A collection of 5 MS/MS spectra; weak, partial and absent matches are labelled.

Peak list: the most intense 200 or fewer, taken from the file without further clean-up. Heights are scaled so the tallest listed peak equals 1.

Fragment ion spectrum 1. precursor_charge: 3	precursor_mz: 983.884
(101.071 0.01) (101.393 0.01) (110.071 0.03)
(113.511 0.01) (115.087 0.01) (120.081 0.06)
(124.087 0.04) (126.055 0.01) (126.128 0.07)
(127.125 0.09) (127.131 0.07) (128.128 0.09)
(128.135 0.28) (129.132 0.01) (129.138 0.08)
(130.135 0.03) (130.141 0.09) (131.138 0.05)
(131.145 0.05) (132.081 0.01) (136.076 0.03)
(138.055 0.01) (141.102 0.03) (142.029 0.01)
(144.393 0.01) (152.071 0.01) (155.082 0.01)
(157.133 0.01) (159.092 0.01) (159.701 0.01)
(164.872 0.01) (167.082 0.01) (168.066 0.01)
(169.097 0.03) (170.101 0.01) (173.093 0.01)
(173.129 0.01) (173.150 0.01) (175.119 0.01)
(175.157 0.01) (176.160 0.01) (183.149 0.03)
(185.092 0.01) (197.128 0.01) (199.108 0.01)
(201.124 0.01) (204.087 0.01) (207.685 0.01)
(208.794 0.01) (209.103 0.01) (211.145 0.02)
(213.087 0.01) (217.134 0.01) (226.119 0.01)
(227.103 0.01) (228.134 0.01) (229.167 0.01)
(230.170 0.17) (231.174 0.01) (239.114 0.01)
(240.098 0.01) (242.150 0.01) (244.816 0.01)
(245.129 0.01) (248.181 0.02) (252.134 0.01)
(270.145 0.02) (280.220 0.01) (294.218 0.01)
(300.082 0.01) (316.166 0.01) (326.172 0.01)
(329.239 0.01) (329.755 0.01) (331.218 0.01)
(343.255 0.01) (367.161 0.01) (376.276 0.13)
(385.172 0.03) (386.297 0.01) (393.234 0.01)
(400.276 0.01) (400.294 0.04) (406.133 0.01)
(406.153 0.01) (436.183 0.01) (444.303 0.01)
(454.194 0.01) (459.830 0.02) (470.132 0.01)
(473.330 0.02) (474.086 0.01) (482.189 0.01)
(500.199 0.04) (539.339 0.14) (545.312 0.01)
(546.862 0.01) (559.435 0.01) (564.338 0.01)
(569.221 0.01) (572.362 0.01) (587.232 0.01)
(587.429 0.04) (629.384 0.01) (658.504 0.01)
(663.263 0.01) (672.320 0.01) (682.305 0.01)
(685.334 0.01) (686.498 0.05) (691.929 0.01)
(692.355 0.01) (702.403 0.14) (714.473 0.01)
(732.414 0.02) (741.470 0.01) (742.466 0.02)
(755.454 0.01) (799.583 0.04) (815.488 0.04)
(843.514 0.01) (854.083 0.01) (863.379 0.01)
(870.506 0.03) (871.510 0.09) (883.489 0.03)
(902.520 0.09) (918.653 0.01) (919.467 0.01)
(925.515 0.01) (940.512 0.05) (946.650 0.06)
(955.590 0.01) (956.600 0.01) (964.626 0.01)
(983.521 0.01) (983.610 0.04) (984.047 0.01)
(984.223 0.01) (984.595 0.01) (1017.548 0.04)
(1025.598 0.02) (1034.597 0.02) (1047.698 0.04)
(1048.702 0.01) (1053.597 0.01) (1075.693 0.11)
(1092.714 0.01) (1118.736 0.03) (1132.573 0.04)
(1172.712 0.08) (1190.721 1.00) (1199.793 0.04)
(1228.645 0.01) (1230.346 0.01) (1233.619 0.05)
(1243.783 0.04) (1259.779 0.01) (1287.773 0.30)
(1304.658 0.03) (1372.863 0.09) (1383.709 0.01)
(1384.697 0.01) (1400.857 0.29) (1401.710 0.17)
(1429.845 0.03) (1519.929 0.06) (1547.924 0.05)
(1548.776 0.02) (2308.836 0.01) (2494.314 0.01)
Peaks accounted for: imm. F at 120.081; tag reporter at 126.128; tag reporter at 127.125; tag reporter at 127.131; tag reporter at 128.128; tag reporter at 128.135; tag reporter at 129.132; tag reporter at 129.138; tag reporter at 130.135; tag reporter at 130.141; tag reporter at 131.138; tag reporter at 131.145; imm. Y at 136.076; internal PA-CO at 141.102; internal AT-H2O at 155.082; internal PA at 169.097; internal PA+i at 170.101; internal AT at 173.093; internal SL-CO at 173.129; internal PL-CO at 183.149; internal DP-CO at 185.092; internal SL at 201.124; internal PL at 211.145; internal DP at 213.087; internal FP-CO at 217.134; whole tag at 230.170; whole tag+i at 231.174; internal FP at 245.129; internal PAT-H2O at 252.134; internal PAT at 270.145; b1²⁺ at 294.218; internal FPA at 316.166; internal DPL at 326.172; y1 at 376.276; internal PATD at 385.172; b3²⁺ at 400.294; internal PATDD at 500.199; y2 at 539.339; a1 at 559.435; internal PATDDS at 587.232; b1 at 587.429; a2 at 658.504; b2 at 686.498; b8-H2O²⁺ at 691.929; y10-H2O²⁺ at 692.355; y3 at 702.403; b3 at 799.583; y4 at 815.488; y5 at 902.520; a4 at 918.653; b4 at 946.650; y6 at 1017.548; a5 at 1047.698; a5+i at 1048.702; b5 at 1075.693; y7 at 1132.573; b6-H2O at 1172.712; b6 at 1190.721; y8 at 1233.619; a7 at 1259.779; b7 at 1287.773; y9 at 1304.658; a8 at 1372.863; y10-H2O at 1383.709; y10-NH3 at 1384.697; b8 at 1400.857; y10 at 1401.710; a9 at 1519.929; b9 at 1547.924; y11 at 1548.776
Leading candidate: (tmt)-K(tmt)VLFEDPLFPATDDSLYYK(tmt) with an M+1 precursor (prob. 99%)
Mods: a TMT 6/10/11-plex tag on the N-terminus, a TMT 6/10/11-plex tag on K1 and a TMT 6/10/11-plex tag on K19

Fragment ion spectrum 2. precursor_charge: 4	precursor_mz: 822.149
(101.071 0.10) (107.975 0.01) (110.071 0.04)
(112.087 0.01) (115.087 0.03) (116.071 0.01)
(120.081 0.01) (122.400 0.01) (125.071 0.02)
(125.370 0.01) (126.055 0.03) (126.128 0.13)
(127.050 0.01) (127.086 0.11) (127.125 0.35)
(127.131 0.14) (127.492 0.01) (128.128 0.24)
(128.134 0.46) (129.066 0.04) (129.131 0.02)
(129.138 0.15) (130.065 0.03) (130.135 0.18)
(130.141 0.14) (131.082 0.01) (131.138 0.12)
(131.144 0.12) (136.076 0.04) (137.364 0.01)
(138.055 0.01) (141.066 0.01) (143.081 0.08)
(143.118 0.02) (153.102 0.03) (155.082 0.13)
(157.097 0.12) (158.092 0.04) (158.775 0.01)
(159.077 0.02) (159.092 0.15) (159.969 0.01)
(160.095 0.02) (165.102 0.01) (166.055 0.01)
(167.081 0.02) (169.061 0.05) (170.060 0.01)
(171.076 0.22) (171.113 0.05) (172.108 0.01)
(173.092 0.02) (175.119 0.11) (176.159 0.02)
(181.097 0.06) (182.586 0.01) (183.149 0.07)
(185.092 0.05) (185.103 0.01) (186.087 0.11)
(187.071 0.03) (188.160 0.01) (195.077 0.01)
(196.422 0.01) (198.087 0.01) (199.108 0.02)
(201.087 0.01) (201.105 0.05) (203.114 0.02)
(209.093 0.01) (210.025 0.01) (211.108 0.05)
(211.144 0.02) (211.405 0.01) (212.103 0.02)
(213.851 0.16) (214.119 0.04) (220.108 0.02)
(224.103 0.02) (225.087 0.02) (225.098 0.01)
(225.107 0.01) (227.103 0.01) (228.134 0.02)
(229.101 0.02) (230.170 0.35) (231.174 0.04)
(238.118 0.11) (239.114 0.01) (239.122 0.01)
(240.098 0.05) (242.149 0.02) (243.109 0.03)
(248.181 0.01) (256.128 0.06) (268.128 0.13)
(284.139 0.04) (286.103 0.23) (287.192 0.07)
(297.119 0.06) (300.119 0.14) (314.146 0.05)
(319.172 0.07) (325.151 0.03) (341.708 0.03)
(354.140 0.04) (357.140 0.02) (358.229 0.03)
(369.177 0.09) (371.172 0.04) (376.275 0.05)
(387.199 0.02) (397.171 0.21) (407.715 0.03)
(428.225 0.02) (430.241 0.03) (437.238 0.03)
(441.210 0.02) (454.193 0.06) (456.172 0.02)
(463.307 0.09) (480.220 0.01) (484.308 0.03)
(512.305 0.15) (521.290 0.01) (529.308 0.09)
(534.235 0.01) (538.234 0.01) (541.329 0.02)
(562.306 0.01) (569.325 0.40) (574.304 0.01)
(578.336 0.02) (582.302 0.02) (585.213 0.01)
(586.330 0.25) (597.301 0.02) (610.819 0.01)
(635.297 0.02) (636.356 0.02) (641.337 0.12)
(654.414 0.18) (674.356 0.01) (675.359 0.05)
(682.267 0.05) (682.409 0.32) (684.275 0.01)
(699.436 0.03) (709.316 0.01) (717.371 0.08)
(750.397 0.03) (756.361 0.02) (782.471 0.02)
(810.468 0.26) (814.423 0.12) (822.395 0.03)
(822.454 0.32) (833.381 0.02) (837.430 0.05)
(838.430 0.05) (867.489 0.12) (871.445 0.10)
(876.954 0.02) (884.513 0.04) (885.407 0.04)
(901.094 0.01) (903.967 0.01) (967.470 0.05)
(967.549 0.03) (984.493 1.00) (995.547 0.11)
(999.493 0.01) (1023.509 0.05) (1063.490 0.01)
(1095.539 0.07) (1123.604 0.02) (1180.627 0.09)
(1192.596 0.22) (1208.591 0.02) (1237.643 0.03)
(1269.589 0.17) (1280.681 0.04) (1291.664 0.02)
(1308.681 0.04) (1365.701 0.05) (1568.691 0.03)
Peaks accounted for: imm. Q at 101.071; imm. R-NH3 at 112.087; tag reporter at 126.128; internal GP-CO at 127.086; tag reporter at 127.125; tag reporter at 127.131; tag reporter at 128.128; tag reporter at 128.134; internal GA at 129.066; tag reporter at 129.131; tag reporter at 129.138; tag reporter at 130.135; tag reporter at 130.141; internal TG-CO at 131.082; tag reporter at 131.138; tag reporter at 131.144; internal TG-H2O at 141.066; internal P(ox)G-CO at 143.081; internal GL-CO at 143.118; internal GP at 155.082; y1-NH3 at 158.092; internal TG at 159.077; internal GE-H2O at 169.061; internal P(ox)G at 171.076; internal GL at 171.113; y1 at 175.119; internal PT-H2O at 181.097; internal PI-CO at 183.149; internal QG at 186.087; internal GE at 187.071; internal PT at 199.108; internal PM-CO at 201.105; internal PP(ox) at 211.108; internal PI at 211.144; internal PM at 229.101; whole tag at 230.170; whole tag+i at 231.174; internal GPT-H2O at 238.118; internal GPT-H2O+i at 239.122; internal LQ at 242.149; internal QGG at 243.109; internal GPT at 256.128; internal GPP(ox) at 268.128; internal P(ox)GD at 286.103; b1 at 287.192; internal P(ox)GE at 300.119; internal QGQ at 314.146; y3 at 319.172; internal GPP(ox)G at 325.151; internal GEP(ox)G at 357.140; internal TGPP(ox) at 369.177; internal PP(ox)GE at 397.171; y8²⁺ at 407.715; internal P(ox)GDP(ox)G at 456.172; a3 at 484.308; b3 at 512.305; y5 at 529.308; a4 at 541.329; b4 at 569.325; internal P(ox)GEP(ox)GD at 585.213; y6 at 586.330; y13²⁺ at 635.297; a5 at 654.414; b5 at 682.409; y7 at 717.371; a6 at 782.471; b6 at 810.468; y8 at 814.423; y17²⁺ at 833.381; b7 at 867.489; y9 at 871.445; y10-NH3 at 967.470; a8 at 967.549; y10 at 984.493; b8 at 995.547; b9 at 1123.604; b10 at 1180.627; b11 at 1237.643; y13 at 1269.589; b12-NH3 at 1291.664; b12 at 1308.681; b13 at 1365.701; y16 at 1568.691
Leading candidate: (tmt)-GPQGLQGQQGGAGPTGPP(ox)GEP(ox)GDP(ox)GPMGPIGSR (prob. 70%)

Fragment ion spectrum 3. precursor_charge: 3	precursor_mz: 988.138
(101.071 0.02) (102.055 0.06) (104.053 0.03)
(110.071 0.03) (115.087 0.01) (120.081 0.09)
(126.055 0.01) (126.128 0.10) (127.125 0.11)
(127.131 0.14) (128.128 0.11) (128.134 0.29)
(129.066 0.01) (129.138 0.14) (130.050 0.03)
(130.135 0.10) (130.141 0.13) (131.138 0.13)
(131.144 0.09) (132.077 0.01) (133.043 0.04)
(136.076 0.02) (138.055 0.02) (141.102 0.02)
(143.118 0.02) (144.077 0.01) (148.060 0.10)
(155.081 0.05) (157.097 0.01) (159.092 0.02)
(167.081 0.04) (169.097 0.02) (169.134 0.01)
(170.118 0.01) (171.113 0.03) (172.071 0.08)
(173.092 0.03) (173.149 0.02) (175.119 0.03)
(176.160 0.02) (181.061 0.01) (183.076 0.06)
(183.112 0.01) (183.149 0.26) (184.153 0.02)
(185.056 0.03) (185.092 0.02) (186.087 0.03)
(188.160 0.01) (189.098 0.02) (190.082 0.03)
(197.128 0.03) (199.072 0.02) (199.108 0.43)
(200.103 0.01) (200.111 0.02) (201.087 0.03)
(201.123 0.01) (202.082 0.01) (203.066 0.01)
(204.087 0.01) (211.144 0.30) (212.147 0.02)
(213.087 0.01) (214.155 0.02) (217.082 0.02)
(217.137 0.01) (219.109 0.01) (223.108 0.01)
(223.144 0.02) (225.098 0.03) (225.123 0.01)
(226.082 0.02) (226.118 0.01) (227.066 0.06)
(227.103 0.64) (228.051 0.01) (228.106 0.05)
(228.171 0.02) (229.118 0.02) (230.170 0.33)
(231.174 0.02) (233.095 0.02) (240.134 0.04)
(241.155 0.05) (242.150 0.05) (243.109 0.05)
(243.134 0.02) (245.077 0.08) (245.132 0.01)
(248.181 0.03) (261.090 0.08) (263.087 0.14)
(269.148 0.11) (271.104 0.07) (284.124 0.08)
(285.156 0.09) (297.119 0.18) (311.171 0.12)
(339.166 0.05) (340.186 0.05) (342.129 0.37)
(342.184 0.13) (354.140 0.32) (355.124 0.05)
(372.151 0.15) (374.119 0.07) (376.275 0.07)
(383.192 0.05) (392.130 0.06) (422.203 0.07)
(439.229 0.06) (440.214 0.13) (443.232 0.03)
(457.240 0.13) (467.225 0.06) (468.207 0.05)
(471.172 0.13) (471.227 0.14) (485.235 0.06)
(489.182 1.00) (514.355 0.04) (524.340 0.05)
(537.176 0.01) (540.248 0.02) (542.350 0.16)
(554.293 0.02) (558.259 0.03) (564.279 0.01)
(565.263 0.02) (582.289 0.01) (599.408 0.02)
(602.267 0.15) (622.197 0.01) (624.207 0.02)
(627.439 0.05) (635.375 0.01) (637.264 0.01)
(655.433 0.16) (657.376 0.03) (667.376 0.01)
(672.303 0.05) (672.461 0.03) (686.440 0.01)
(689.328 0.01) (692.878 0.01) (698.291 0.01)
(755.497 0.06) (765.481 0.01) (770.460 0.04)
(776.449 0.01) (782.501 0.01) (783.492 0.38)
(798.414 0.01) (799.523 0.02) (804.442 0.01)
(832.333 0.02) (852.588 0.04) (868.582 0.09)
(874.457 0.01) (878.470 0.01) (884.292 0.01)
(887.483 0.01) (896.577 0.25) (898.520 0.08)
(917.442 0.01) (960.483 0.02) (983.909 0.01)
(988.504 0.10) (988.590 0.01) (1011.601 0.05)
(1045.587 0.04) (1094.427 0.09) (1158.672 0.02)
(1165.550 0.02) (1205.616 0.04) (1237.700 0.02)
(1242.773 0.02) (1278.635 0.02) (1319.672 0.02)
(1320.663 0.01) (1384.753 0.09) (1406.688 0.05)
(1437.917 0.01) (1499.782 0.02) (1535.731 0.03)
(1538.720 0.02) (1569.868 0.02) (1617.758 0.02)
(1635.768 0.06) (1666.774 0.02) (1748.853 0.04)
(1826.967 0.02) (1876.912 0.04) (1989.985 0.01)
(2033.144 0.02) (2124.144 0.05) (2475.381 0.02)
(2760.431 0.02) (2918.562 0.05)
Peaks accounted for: imm. Q at 101.071; a1 at 102.055; imm. M at 104.053; imm. F at 120.081; tag reporter at 126.128; tag reporter at 127.125; tag reporter at 127.131; tag reporter at 128.128; tag reporter at 128.134; tag reporter at 129.138; y1-H2O at 130.050; tag reporter at 130.135; tag reporter at 130.141; tag reporter at 131.138; tag reporter at 131.144; imm. C(cam) at 133.043; y1 at 148.060; a2 at 173.092; b2-H2O at 183.076; b2 at 201.087; whole tag at 230.170; whole tag+i at 231.174; internal ANG at 243.109; y2-H2O at 245.077; y2 at 263.087; internal NGL at 285.156; b3-H2O at 297.119; internal LPE at 340.186; internal PED at 342.129; internal PIM at 342.184; b4-H2O at 354.140; b4-NH3 at 355.124; b4 at 372.151; y3-H2O at 374.119; y3 at 392.130; a5 at 457.240; b5-H2O at 467.225; b5-NH3 at 468.207; y4-H2O at 471.172; internal PIME at 471.227; b5 at 485.235; y4 at 489.182; internal PSK(tmt)-H2O at 524.340; internal NC(cam)FD at 537.176; internal PSK(tmt) at 542.350; a6 at 554.293; internal PIMES at 558.259; b6-H2O at 564.279; b6-NH3 at 565.263; b6 at 582.289; internal K(tmt)IQ at 599.408; y5 at 602.267; internal PSK(tmt)I at 655.433; internal DPSK(tmt) at 657.376; internal PIMESN at 672.303; internal SK(tmt)IQ at 686.440; y10²⁺ at 692.878; internal PSK(tmt)IQ at 783.492; internal PSK(tmt)IQL at 896.577; y10 at 1384.753; y11 at 1499.782
Leading candidate: EANGLPIMESNC(cam)FDPSK(tmt)IQLPEDE (prob. 90%)
Mods: carbamidomethylation on C12 and a TMT 6/10/11-plex tag on K17

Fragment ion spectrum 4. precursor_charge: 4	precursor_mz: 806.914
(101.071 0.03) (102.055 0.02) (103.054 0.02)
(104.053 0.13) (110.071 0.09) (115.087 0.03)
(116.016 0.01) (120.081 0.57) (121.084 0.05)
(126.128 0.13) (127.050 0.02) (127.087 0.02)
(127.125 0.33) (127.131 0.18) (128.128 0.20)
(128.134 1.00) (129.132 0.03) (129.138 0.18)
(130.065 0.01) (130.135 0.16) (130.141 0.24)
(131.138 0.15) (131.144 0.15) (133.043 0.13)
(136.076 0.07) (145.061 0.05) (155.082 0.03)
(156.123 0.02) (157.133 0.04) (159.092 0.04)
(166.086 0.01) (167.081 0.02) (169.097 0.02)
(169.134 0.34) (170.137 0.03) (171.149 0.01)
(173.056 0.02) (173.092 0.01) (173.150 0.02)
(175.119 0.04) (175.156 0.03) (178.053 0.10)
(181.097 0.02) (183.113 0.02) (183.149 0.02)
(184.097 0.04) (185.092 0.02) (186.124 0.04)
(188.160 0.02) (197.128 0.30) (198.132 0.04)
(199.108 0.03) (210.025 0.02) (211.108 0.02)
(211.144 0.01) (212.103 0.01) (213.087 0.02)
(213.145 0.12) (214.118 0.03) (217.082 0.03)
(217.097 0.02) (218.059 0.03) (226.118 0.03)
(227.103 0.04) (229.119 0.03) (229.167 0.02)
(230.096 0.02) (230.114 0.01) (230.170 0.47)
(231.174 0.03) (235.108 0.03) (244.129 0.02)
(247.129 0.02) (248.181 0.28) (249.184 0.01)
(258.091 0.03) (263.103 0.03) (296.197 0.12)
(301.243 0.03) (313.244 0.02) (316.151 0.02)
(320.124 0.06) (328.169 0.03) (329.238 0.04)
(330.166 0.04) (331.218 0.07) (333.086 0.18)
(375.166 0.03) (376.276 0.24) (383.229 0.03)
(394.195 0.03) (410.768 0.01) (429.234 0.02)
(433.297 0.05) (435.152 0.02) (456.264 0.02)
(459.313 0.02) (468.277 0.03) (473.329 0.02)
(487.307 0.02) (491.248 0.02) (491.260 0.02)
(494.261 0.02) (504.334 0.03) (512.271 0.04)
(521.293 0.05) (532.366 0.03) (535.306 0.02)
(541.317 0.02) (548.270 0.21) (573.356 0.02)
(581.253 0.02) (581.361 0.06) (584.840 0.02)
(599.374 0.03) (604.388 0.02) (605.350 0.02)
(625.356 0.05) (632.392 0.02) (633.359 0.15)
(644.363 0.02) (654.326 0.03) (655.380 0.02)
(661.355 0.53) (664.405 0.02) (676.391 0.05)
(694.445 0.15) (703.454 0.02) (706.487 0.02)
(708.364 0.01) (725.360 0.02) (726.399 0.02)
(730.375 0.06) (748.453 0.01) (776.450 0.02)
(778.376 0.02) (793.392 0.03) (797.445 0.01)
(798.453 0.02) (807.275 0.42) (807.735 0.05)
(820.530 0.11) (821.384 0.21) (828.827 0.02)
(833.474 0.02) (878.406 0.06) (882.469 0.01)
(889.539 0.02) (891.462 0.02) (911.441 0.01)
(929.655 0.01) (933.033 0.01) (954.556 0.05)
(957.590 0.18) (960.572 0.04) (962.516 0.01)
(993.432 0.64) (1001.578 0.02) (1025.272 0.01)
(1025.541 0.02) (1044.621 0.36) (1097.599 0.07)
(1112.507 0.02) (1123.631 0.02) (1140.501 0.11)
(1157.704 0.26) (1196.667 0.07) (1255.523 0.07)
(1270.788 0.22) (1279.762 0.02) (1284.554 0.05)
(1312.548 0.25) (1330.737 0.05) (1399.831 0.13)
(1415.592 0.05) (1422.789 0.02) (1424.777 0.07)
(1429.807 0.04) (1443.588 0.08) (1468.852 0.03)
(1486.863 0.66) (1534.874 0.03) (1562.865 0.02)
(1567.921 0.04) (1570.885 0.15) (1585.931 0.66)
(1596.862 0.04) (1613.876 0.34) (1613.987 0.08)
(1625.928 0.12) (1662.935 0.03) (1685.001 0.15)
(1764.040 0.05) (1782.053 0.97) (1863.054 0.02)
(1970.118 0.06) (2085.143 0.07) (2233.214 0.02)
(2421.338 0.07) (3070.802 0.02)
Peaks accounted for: y1-H2O at 102.055; imm. M at 104.053; imm. H at 110.071; imm. F at 120.081; imm. F+i at 121.084; tag reporter at 126.128; tag reporter at 127.125; tag reporter at 127.131; tag reporter at 128.128; tag reporter at 128.134; tag reporter at 129.132; tag reporter at 129.138; tag reporter at 130.135; tag reporter at 130.141; tag reporter at 131.138; tag reporter at 131.144; imm. C(cam) at 133.043; whole tag at 230.170; whole tag+i at 231.174; internal PVV at 296.197; internal VSE at 316.151; internal GDF at 320.124; internal SEL at 330.166; b1 at 331.218; internal C(cam)GD at 333.086; internal PVVS at 383.229; internal VSEL at 429.234; b2 at 491.248; internal PVVSE at 512.271; b3 at 548.270; internal NTK(tmt) at 573.356; internal PVVSEL at 625.356; a4 at 633.359; b4 at 661.355; a5 at 793.392; b5 at 821.384; b6 at 878.406; b7 at 993.432; a8 at 1112.507; b8 at 1140.501
Leading candidate: (tmt)-TC(cam)GLC(cam)GDFNGM(ox)PVVSELLSHNTK(tmt)LT (prob. 45%) or (tmt)-TC(cam)GLC(cam)GDFNGMP(ox)VVSELLSHNTK(tmt)LT (prob. 15%)
The site of the modification is ambiguous.

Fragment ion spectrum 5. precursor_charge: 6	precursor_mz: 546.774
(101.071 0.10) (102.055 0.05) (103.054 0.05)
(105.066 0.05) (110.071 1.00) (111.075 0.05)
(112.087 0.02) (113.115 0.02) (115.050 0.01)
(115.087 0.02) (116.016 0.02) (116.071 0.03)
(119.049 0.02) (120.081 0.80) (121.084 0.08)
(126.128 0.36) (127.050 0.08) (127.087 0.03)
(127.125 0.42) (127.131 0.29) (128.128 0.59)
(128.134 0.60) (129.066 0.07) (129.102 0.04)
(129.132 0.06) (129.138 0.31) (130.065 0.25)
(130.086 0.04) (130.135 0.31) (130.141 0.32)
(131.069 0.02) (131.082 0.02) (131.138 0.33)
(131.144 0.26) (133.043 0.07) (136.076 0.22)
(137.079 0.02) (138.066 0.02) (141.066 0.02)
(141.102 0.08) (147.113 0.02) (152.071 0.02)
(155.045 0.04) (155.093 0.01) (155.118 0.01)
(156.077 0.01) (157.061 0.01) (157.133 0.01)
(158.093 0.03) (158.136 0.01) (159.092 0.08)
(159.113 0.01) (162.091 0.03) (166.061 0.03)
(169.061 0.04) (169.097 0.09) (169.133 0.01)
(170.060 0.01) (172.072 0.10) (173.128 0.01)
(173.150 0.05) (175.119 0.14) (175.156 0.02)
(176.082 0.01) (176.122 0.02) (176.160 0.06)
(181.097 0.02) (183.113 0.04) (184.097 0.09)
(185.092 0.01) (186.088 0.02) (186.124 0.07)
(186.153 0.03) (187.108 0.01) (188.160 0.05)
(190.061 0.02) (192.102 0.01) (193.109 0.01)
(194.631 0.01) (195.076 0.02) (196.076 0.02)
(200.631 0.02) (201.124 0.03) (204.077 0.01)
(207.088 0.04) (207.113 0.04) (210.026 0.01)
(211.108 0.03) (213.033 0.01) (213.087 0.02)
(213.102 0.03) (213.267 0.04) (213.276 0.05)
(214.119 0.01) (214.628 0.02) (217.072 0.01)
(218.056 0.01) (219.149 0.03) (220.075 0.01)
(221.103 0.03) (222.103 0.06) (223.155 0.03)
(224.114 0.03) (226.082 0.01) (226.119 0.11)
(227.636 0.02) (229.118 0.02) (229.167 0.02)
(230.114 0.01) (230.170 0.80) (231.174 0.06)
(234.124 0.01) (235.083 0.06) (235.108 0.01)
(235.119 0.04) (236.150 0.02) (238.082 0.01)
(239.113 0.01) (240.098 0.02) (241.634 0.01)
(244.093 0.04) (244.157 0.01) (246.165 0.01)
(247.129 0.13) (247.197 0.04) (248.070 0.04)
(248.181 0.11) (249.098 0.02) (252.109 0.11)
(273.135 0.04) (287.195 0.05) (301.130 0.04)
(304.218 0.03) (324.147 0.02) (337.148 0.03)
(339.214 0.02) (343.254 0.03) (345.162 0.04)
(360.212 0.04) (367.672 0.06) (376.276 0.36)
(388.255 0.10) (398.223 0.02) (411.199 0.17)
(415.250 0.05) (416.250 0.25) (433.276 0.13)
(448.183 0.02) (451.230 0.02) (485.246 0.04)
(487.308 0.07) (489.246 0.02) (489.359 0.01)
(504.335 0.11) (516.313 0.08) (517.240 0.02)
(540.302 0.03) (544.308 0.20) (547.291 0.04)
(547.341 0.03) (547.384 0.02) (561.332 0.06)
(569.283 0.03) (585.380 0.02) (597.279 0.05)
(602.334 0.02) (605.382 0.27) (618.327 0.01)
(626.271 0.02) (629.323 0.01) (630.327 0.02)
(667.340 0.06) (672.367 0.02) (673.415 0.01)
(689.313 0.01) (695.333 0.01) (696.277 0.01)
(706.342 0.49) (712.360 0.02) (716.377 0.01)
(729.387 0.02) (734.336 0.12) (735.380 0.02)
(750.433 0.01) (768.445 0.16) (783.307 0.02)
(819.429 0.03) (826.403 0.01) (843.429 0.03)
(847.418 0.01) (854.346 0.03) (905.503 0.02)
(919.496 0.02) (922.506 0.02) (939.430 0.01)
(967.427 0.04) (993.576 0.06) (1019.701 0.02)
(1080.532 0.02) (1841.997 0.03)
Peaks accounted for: imm. Q at 101.071; imm. E at 102.055; imm. H at 110.071; imm. H+i at 111.075; imm. F at 120.081; imm. F+i at 121.084; tag reporter at 126.128; tag reporter at 127.125; tag reporter at 127.131; tag reporter at 128.128; tag reporter at 128.134; tag reporter at 129.132; tag reporter at 129.138; tag reporter at 130.135; tag reporter at 130.141; tag reporter at 131.138; tag reporter at 131.144; imm. C(cam) at 133.043; imm. Y at 136.076; imm. Y+i at 137.079; internal QG-CO at 158.093; imm. W at 159.092; internal SV-CO at 159.113; internal SV-H2O at 169.097; internal GN at 172.072; internal QG at 186.088; internal NV-CO at 186.124; internal SV at 187.108; internal FS-CO at 207.113; internal NV at 214.119; internal SC(cam)-CO at 220.075; internal HN-CO at 224.114; internal TQ at 230.114; whole tag at 230.170; whole tag+i at 231.174; internal FS at 235.108; y2-NH3²⁺ at 244.157; internal SC(cam) at 248.070; internal HN at 252.109; internal HY-CO at 273.135; internal HY at 301.130; y1 at 376.276; a1 at 388.255; b1 at 416.250; internal HEAL at 451.230; y2-NH3 at 487.308; y2 at 504.335; a2 at 516.313; b2 at 544.308; y3 at 605.382; b3 at 672.367; b4-NH3 at 712.360; b4 at 729.387; y4-H2O at 750.433; y4 at 768.445; b5-NH3 at 826.403; b5 at 843.429; y5 at 905.503
Leading candidate: (tmt)-WQQGNVFSC(cam)SVM(ox)HEALHNHYTQK(tmt) (prob. 80%) or (tmt)-WQQGNVFSC(cam)SVMH(ox)EALHNHYTQK(tmt) (prob. 5%)
The site of the modification is ambiguous.

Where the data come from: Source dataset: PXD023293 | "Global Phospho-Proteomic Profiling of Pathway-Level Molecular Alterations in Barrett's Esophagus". The sample was obtained from Homo sapiens. The proteins underwent trypsin digestion. Mass spectrometer: Q Exactive HF-X. These are deconvoluted peaks, so an ion of higher charge, the precursor included, can appear at its 1+ m/z.